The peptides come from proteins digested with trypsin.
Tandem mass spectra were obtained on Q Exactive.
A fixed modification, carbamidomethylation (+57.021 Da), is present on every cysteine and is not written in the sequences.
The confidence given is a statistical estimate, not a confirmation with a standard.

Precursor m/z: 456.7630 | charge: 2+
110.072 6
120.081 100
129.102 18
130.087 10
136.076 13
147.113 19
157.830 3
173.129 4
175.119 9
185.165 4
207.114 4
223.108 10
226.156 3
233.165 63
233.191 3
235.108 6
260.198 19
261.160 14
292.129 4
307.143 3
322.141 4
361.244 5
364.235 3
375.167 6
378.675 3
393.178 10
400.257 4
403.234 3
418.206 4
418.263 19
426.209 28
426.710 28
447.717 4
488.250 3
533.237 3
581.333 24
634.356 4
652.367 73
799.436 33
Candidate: LFAYGTLK
Match probability: 99%
Not ruled out: none
Precursor mass error: -0.2 ppm
Matched intensity: 78%
Stretches of unproven order: none
Peak annotations:
147.11 y1
260.20 y2
361.24 y3
418.26 y4
581.33 y5
652.37 y6
799.44 y7
261.16 b2
129.10 y1-H2O
130.09 y1-NH3
400.26 y4-H2O
634.36 y6-H2O
233.17 a2
207.11 AY-CO internal
235.11 AY internal
292.13 AYG internal
322.14 YGT internal
393.18 AYGT internal
120.08 immonium F
136.08 immonium Y